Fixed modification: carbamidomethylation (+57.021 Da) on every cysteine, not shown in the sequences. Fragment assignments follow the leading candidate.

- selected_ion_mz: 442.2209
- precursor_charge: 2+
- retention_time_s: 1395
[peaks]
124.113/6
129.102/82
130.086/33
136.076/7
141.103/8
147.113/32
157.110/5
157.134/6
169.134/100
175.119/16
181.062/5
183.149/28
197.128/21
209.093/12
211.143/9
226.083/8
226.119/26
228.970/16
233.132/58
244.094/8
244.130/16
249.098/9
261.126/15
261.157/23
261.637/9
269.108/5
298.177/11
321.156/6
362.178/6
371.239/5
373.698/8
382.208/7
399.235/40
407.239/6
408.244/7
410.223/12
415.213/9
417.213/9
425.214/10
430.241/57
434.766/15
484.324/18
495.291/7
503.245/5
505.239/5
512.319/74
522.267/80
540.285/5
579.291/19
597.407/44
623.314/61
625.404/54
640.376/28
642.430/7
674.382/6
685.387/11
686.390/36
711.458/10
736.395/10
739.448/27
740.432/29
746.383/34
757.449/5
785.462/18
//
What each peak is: y1+ 175.119; y3+ 425.214; y4+ 522.267; y4++ 261.637; y5+ 623.314; y6+ 736.395; b2+ 261.126; y2-NH3+ 321.156; y4-NH3+ 505.239; b2-CH4SO+ 197.128; b3-CH4SO+ 298.177; a2+ 233.132; precursor-CH4SO++ 410.223; imm(Y) 136.076
Possible identities: {"M(+15.99)ITPSYR": "high, 99%"}
Mods: oxidation on M1 | Molecular formula: C38H62N10O12S | Theoretical neutral mass: 882.4269 Da | Mass error: +0.3 ppm | Matched intensity: 23% | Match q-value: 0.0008 | Measured neutral mass: 882.427 Da

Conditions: Sample details: organism: Metallosphaera javensis; material: whole cells; treatment: none (host monoculture). Peptides were produced with trypsin as the protease. The spectra come from Orbitrap Exploris 480, and fragmentation was by HCD.